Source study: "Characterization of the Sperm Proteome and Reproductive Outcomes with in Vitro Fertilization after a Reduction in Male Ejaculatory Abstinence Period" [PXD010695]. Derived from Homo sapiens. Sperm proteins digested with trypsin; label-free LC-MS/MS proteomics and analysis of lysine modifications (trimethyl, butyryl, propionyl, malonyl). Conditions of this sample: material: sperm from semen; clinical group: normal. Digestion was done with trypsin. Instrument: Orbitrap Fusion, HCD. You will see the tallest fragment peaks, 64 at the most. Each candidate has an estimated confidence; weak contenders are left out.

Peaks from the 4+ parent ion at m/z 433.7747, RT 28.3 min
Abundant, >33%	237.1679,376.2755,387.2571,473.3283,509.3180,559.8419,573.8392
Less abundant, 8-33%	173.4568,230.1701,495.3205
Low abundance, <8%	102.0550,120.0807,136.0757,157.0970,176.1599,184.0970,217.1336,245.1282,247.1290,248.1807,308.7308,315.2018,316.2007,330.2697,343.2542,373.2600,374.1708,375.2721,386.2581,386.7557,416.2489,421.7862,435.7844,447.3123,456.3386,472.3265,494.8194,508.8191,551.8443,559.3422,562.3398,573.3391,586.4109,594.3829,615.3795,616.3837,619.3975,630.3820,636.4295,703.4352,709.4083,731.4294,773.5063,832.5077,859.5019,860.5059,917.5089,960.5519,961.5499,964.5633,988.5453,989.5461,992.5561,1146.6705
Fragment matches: 102.0550 -> imm E, 120.0807 -> imm F, 217.1336 -> internal-PF-CO, 230.1701 -> cleaved tag, 237.1679 -> y2++, 245.1282 -> internal-PF, 374.1708 -> internal-PFE, 376.2755 -> y1, 387.2571 -> b2++, 416.2489 -> b1, 435.7844 -> b3++, 473.3283 -> y2, 509.3180 -> b4++, 573.8392 -> b5++, 586.4109 -> y3, 630.3820 -> b6++, 731.4294 -> internal-K[TMT6plex]PFE, 773.5063 -> b2, 1146.6705 -> b5
Proposed sequence: [TMT6plex]-WK[TMT6plex]PFEIPK[TMT6plex]
Probability correct: 0.99
Other possibilities: none
Molecular formula: C77[13C]12H137N14[15N]3O17 | Calculated mass: 1731.0692 Da | Error: +0.3 ppm | Matched intensity: 68% | Protein's organism: Homo sapiens | Measured neutral mass: 1731.070 Da